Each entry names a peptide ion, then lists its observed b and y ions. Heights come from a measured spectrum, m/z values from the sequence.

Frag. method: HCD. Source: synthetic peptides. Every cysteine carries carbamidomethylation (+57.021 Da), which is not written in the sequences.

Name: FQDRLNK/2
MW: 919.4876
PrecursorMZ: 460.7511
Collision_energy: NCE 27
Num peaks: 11
147.1128 43 y1
261.1557 13 y2
276.1343 30 b2
387.2169 35 y6^2+
391.1612 13 b3
530.3409 22 y4
547.2623 17 b4
645.3679 100 y5
660.3464 17 b5
773.4265 39 y6
774.3893 70 b6

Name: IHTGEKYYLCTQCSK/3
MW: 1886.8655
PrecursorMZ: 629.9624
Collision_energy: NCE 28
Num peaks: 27
147.1128 4 y1
234.1448 4 y2
251.1503 79 b2
352.1979 10 b3
392.1598 4 y6^2+
394.1755 10 y3
415.2138 4 b7^2+
448.7019 2 y7^2+
496.7455 7 b8^2+
522.2341 6 y4
538.2620 4 b5
553.2875 6 b9^2+
611.7652 1 y9^2+
623.2817 21 y5
633.3028 2 b10^2+
666.3569 5 b6
675.8127 8 y10^2+
740.3340 1 y11^2+
768.8447 17 y12^2+
783.3124 39 y6
819.3685 100 y13^2+
829.4203 4 b7
887.8980 6 y14^2+
896.3964 24 y7
992.4836 4 b8
1059.4598 15 y8
1222.5231 8 y9

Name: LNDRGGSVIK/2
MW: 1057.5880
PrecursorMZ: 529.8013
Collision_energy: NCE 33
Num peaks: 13
147.1128 55 y1
260.1969 20 y2
358.7243 6 y7^2+
400.2065 3 b8^2+
416.2378 2 y8^2+
473.2592 5 y9^2+
499.2623 4 b4
560.3402 3 y6
700.3373 21 b7
799.4057 100 b8
831.4683 4 y8
912.4897 43 b9
945.5112 6 y9